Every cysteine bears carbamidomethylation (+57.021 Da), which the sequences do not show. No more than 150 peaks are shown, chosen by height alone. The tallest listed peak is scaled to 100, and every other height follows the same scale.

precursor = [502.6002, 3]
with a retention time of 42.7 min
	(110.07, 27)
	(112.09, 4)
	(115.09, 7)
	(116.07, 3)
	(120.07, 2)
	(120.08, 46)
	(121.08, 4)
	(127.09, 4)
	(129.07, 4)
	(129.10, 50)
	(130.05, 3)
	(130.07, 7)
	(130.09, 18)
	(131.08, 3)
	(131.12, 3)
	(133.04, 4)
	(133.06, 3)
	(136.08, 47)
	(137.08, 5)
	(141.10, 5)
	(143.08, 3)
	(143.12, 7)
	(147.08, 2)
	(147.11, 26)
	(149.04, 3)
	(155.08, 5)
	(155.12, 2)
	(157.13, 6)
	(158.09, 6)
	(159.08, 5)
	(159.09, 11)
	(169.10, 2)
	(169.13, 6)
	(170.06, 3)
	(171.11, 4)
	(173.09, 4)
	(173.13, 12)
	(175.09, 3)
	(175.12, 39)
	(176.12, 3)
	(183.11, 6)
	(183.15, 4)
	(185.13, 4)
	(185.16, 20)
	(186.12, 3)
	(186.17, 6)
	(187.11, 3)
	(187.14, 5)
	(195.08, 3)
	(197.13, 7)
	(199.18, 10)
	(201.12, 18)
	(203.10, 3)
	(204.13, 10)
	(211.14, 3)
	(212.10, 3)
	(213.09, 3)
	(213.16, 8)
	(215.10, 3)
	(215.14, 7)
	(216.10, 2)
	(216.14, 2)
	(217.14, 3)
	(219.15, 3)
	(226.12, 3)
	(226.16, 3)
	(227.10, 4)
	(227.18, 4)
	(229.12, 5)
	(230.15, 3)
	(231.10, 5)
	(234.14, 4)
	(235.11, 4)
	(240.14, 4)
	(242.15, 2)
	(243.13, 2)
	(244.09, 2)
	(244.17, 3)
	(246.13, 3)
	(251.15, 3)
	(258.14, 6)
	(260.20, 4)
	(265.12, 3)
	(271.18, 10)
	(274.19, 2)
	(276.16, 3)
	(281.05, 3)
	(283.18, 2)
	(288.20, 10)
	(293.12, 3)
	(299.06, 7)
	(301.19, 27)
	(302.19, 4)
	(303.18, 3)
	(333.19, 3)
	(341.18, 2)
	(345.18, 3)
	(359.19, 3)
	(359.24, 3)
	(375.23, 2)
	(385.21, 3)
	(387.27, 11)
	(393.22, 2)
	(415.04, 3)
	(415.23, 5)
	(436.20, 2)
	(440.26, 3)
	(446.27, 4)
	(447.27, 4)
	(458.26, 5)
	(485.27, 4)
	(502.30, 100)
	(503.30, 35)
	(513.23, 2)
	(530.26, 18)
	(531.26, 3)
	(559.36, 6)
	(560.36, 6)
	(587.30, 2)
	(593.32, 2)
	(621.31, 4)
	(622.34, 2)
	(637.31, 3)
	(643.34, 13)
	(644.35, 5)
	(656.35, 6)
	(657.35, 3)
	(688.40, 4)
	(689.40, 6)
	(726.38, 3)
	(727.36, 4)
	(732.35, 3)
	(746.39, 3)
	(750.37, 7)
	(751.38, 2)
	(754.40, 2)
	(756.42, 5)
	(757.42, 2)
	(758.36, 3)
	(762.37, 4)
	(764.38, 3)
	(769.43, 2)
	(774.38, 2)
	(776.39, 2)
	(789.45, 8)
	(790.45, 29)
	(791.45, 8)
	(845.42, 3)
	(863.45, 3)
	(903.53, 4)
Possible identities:
  TKEVYELLDNPGK [firm]
Modifications: none
Monoisotopic mass: 1504.7773 Da
Precursor error: +1.0 ppm
Matched intensity: 26%
Organism: Oryctolagus cuniculus
Precursor neutral mass: 1504.779 Da
Residues whose order the peaks leave open: T1-K2, Y5-E6
Annotation:
129.10: y1-H2O
130.09: y1-NH3
136.08: immonium Y
137.08: immonium Y isotope
147.11: y1
186.12: y2-H2O
187.11: y2-NH3
204.13: y2
230.15: b2
301.19: y3
302.19: y3 isotope
341.18: b3-H2O
359.19: b3
415.23: y4
458.26: b4
513.23: y5-NH3
530.26: y5
531.26: y5 isotope
643.34: y6
644.35: y6 isotope
732.35: b6-H2O
750.37: b6
751.38: b6 isotope
756.42: y7
863.45: b7
Probable second peptide in the scan: VLTEIIASR (2+, m/z 501.30): y1 175.12, b2 213.16, y3 333.19, y4 446.27, y5 559.36, y6 688.40

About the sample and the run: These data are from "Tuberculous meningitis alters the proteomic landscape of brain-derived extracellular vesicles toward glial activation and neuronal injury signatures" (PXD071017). Taxonomy: Oryctolagus cuniculus. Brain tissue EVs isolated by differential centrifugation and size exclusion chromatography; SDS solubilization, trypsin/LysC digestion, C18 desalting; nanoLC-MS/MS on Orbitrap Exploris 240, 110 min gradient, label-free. Proteolytic enzyme: trypsin. Data were collected on Orbitrap Exploris 240.